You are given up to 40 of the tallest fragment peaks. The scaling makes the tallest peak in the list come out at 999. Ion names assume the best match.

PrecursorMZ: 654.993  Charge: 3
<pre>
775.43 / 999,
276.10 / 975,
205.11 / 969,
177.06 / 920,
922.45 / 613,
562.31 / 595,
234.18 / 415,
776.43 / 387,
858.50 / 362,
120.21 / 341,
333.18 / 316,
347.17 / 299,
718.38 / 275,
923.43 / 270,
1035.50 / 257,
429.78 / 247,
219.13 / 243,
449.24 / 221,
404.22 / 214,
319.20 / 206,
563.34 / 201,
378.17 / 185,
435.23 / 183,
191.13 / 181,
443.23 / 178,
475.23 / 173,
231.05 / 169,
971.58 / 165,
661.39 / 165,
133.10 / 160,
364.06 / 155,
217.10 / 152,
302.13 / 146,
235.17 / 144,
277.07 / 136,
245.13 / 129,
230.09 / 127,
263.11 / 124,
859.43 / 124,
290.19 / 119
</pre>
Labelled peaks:
234.18 y2 +SK
333.18 y3 +V
404.22 y4 +A
475.23 y5 +A
562.31 y6 +S
661.39 y7 +V
718.38 y8 +G
775.43 y9 +G
922.45 y10 +M[Oxidation]
1035.50 y11 +L
205.11 b2 +GF
276.10 b3 +A
347.17 b4 +A
217.10 y2-NH3
177.06 a2
319.20 a4
120.21 immonium F
563.34 y6 isotope
776.43 y9 isotope
923.43 y10 isotope
Peptide: GFAAFATDFLM[Oxidation]GGVSAAVSK
Assignment confidence: almost certain, 99%
PTMs: oxidation on M11
Chemical formula: C89H135N21O27S
Calculated monoisotopic mass: 1961.9557 Da

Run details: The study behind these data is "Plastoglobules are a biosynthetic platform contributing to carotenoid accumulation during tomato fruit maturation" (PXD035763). Biological source: Solanum lycopersicum. Recorded for this sample: strain: Micro-Tom; material: fruit plastoglobules. Digestion protease: trypsin. Note that the instrument was Orbitrap Exploris 480. Fragment masses are of low resolution, good to about 0.5 m/z.